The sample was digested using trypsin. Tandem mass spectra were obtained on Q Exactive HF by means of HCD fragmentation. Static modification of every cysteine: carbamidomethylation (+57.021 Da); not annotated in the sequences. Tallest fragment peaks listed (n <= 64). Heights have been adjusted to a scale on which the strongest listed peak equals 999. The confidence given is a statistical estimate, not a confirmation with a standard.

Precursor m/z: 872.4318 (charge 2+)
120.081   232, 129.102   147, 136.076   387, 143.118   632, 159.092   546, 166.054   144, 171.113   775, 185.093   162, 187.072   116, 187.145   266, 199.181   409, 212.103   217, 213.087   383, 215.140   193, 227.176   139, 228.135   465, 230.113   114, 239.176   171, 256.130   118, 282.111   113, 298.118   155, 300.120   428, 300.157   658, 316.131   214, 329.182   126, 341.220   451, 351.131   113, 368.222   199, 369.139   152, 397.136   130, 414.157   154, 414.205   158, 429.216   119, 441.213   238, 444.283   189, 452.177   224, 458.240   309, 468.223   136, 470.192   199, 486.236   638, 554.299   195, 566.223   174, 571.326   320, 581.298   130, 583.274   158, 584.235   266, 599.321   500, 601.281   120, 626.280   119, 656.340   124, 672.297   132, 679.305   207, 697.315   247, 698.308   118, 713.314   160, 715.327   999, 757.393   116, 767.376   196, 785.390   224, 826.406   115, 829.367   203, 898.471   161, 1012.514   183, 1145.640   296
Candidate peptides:
1) GLEWIGEINPNSSTIN (prob. 99%)
Calculated mass: 1742.8475 Da | Mass error: +0.9 ppm | Bonds covered: 8 of 15 | Specificity: one end was not made by the enzyme | Residues whose order the peaks leave open: G1-L2, P10-N16
Annotated peaks: a2 (143.118); imm W (159.092); b2 (171.113); y2-H2O (228.135); b3 (300.157); y3-H2O (329.182); int. LEW (429.216); a4 (458.240); b4-H2O (468.223); b4 (486.236); a5 (571.326); b5 (599.321); b6 (656.340); y7-NH3 (715.327); a7 (757.393); b7-H2O (767.376); b7 (785.390); y8-NH3 (829.367); b8 (898.471); b9 (1012.514)